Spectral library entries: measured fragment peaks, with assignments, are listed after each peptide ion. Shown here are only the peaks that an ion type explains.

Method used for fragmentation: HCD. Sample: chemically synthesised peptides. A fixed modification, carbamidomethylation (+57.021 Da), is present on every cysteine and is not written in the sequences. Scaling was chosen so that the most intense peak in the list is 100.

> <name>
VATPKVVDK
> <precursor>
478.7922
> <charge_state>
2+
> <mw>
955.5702
129.10 46.85 y_1-H2O
130.09 13.68 y_1-NH3
143.12 27.71 a_2
147.11 42.57 y_1
171.11 59.99 b_2
173.09 8.50 internal AT
226.16 10.80 internal PK
244.17 24.43 a_3
254.15 7.80 b_3-H2O
262.14 12.33 y_2
272.16 31.83 b_3
343.22 20.75 y_6²⁺
384.73 26.30 y_7-H2O²⁺
393.74 90.26 y_7²⁺
420.25 26.59 y_8-H2O²⁺
424.29 4.59 internal PKVV
429.26 26.30 y_8²⁺
539.32 11.65 internal PKVVD
588.37 5.39 y_5
667.42 6.33 y_6-H2O
685.42 100.00 y_6
695.44 6.29 b_7
786.47 54.47 y_7
792.46 9.09 b_8-H2O
810.48 18.87 b_8
857.51 24.51 y_8
Est. probability: 99%

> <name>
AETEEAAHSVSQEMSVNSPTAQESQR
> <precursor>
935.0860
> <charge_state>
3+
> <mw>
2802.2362
173.09 9.89 a_2
175.12 15.10 y_1
201.09 14.50 b_2
202.08 8.07 internal NS
345.14 11.78 internal SQE
390.21 13.24 y_3
458.73 21.65 y_8²⁺
519.25 10.35 y_4
611.78 7.96 b_12-H2O²⁺
647.31 19.94 y_5
676.29 7.97 b_13-H2O²⁺
685.30 19.74 b_13²⁺
718.35 25.84 y_6
819.40 20.10 y_7
839.36 9.72 b_8
899.43 8.09 y_8-NH3
916.45 100.00 y_8
985.48 9.98 y_9-H2O
1003.49 48.93 y_9
1007.45 18.99 b_10-H2O
1025.46 17.38 b_10
1099.52 8.85 y_10-H2O
1100.50 23.55 y_10-NH3
1112.48 12.82 b_11
1117.52 73.44 y_10
1216.60 17.37 y_11
1240.56 7.92 b_12
1241.56 9.29 b_12 isotope
1286.60 12.98 y_12-NH3
1303.64 16.97 y_12
1369.59 21.69 b_13
1500.64 7.46 b_14
Est. probability: 99%

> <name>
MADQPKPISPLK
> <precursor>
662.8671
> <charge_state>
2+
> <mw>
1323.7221
104.05 9.35 imm. M
129.10 27.13 y_1-H2O
130.09 20.13 y_1-NH3
147.11 39.07 y_1
175.09 25.33 a_2
183.15 8.16 internal PI-CO
187.07 3.77 internal AD
203.08 26.57 b_2
211.14 6.07 internal PI
226.15 28.00 internal PK
244.09 10.21 internal DQ
260.20 7.84 y_2
298.18 6.76 internal PIS
315.13 8.39 internal ADQ
318.11 28.47 b_3
339.24 4.48 y_3-H2O
357.25 40.43 y_3
418.17 3.87 a_4
426.27 4.67 y_4-H2O
436.29 5.78 internal PKPI
440.29 4.89 y_8²⁺
444.28 17.61 y_4
446.17 17.03 b_4
475.74 4.16 b_9-H2O²⁺
495.31 20.49 y_9-H2O²⁺
495.80 26.10 y_9-NH3²⁺
523.32 19.15 internal PKPIS
533.27 9.42 b_10²⁺
561.83 19.45 y_10²⁺
597.35 21.28 y_11²⁺
620.38 4.86 internal PKPISP
636.40 5.70 y_6-H2O
653.86 6.06 precursor-H2O²⁺
654.30 3.67 b_6-NH3
654.42 54.42 y_6
671.31 4.58 b_6
782.52 9.40 y_7
861.55 4.96 y_8-H2O
879.56 100.00 y_8
881.45 8.53 b_8
950.47 14.49 b_9-H2O
968.48 27.04 b_9
990.60 5.45 y_9-NH3
1122.64 13.80 y_10
1178.62 12.22 b_11
1193.67 7.75 y_11
Est. probability: 99%

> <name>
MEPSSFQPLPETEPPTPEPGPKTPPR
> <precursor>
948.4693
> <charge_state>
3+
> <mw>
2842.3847
157.10 2.70 internal PS-CO
185.09 6.34 internal PS
199.11 3.57 internal PT
227.10 8.00 internal EP
233.10 15.52 a_2
254.11 8.65 internal PSS-H2O
261.09 13.01 b_2
272.12 6.26 internal PSS
276.13 4.51 internal FQ
296.16 7.46 internal PPT
310.14 6.23 internal PET-H2O
328.15 6.44 internal PET
339.20 3.79 y_6-H2O²⁺
363.17 2.68 internal SFQ
369.22 14.65 y_3
419.19 4.94 internal PSSF
425.25 18.75 y_8²⁺
457.19 12.04 internal PETE
470.27 3.87 y_4
522.26 6.72 internal PPTPE
538.30 15.00 y_10²⁺
547.25 23.61 internal PSSFQ
637.35 3.62 y_12²⁺
667.33 9.16 internal PLPETE
676.87 4.29 y_13-H2O²⁺
679.28 3.06 b_6
685.87 100.00 y_13²⁺
741.39 3.26 y_14-H2O²⁺
800.92 2.66 y_15²⁺
807.33 5.06 b_7
849.49 24.38 y_8
904.96 4.66 y_17-H2O²⁺
913.97 39.01 y_17²⁺
970.51 2.85 y_18²⁺
1010.03 2.76 y_19-H2O²⁺
1019.04 33.54 y_19²⁺
1074.06 4.69 y_20-H2O²⁺
1074.56 9.97 y_20-NH3²⁺
1075.59 22.91 y_10
1176.64 2.99 y_11
1273.69 9.81 y_12
1292.16 7.03 y_24²⁺
1370.74 31.98 y_13
1826.93 3.92 y_17
Est. probability: 99%

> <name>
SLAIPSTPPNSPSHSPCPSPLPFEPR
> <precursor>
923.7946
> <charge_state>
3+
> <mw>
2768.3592
157.13 6.40 internal LA-CO
167.08 2.78 internal PS-H2O
173.13 13.39 a_2
175.12 1.75 y_1
185.09 2.40 internal PS
185.13 1.42 internal LA
201.12 52.15 b_2
254.15 1.54 b_3-H2O
255.15 1.34 y_2-NH3
258.09 2.31 internal PC
268.13 6.93 internal PST-H2O
272.16 100.00 b_3
286.14 2.80 internal PST
309.16 2.50 internal PPN
357.25 9.76 a_4
369.21 1.69 internal AIPS
385.24 6.24 b_4
396.19 3.48 internal PPNS
580.27 1.32 internal PPNSPS
645.34 13.16 y_5
648.82 2.14 y_11²⁺
852.91 3.05 y_15²⁺
855.47 7.35 y_7
896.43 2.06 y_16²⁺
953.44 1.80 y_17²⁺
1001.98 6.87 y_18²⁺
1002.47 10.32 y_18²⁺ isotope
1039.56 10.06 y_9
1041.50 6.05 y_19-H2O²⁺
1050.50 57.52 y_19²⁺
1092.02 3.14 y_20-H2O²⁺
1101.03 6.95 y_20²⁺
1144.55 3.15 y_21²⁺
1184.56 9.96 y_22-NH3²⁺
1193.08 45.04 y_22²⁺
1199.59 1.39 y_10
1296.64 11.80 y_11
1383.67 5.45 y_12
1520.74 1.42 y_13
1704.82 4.04 y_15
Est. probability: 99%

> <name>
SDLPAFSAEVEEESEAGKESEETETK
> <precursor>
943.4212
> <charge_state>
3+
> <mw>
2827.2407
141.10 4.30 internal PA-CO
169.10 10.72 internal PA
175.07 1.39 a_2
203.07 7.37 b_2
248.16 5.16 y_2
288.16 1.62 a_3
316.15 9.95 b_3
403.20 2.54 internal PAFS
413.20 4.11 b_4
474.23 2.05 internal PAFSA
478.25 2.21 y_4
484.24 4.08 b_5
603.28 4.07 internal PAFSAE
604.79 1.56 y_11²⁺
607.29 2.08 y_5
613.29 1.53 b_6-H2O
631.31 3.07 b_6
712.82 2.06 y_13²⁺
718.34 1.40 b_7
777.34 1.83 y_14²⁺
823.37 2.92 y_7
838.38 100.00 y_23³⁺
841.86 3.25 y_15²⁺
906.38 7.30 y_16²⁺
952.41 3.24 y_8
955.92 9.13 y_17²⁺
1020.44 11.76 y_18²⁺
1055.96 16.20 y_19²⁺
1090.47 3.57 y_20-H2O²⁺
1099.48 36.37 y_20²⁺
1137.52 4.13 y_10
1164.01 2.59 y_21-H2O²⁺
1173.02 33.03 y_21²⁺
1199.52 1.41 y_22-H2O²⁺
1248.05 3.26 y_23-H2O²⁺
1257.06 59.40 y_23²⁺
1313.60 1.38 y_24²⁺
1314.10 2.57 y_24²⁺ isotope
1337.61 1.52 y_12
1424.64 1.56 y_13
1811.77 1.33 y_16
Est. probability: 99%